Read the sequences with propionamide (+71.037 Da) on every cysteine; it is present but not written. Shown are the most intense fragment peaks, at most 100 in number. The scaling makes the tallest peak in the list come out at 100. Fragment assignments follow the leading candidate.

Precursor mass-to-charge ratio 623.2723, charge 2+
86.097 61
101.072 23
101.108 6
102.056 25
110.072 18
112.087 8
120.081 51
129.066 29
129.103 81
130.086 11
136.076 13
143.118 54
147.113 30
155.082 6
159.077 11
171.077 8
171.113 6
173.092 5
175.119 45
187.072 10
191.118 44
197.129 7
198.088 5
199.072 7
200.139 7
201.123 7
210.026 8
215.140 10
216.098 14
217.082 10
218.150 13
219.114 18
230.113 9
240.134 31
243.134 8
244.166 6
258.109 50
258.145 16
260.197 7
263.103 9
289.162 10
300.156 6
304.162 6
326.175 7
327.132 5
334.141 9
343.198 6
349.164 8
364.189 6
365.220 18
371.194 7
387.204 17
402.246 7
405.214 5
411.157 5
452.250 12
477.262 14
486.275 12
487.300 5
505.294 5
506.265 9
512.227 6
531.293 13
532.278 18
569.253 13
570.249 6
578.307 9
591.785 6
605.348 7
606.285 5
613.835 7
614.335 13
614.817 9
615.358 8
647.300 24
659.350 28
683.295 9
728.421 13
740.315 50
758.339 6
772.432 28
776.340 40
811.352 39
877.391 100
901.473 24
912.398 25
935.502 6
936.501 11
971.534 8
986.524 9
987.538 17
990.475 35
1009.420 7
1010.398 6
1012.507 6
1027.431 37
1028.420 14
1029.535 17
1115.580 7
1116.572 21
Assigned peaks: 112.087 (immonium R-NH3) | 120.081 (immonium F) | 136.076 (immonium Y) | 175.119 (y1) | 191.118 (a2) | 219.114 (b2) | 230.113 (int TAG) | 334.141 (b3) | 349.164 (y2) | 512.227 (y3) | 569.253 (y4) | 683.295 (y5) | 740.315 (y6) | 811.352 (y7) | 912.398 (y8) | 1009.420 (y9-H2O) | 1010.398 (y9-NH3) | 1027.431 (y9)
Leading candidate: AFDTAGNGYCR, firm
Modifications: only the fixed ones; Calculated mass: 1244.5244 Da; Error: +4.5 ppm; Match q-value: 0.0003; Source protein: Fatty acid synthase (FASN, P49327); Organism: Homo sapiens; Observed mass: 1244.530 Da

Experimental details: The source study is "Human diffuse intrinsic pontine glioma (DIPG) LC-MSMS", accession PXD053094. Sample from Homo sapiens. Recorded for this sample: material: anti-Flag immunoprecipitate from whole-cell lysate; extract: Flag affinity pull-down, SDS-PAGE gel bands. The proteins were cleaved with trypsin. Acquired on Q Exactive HF with HCD.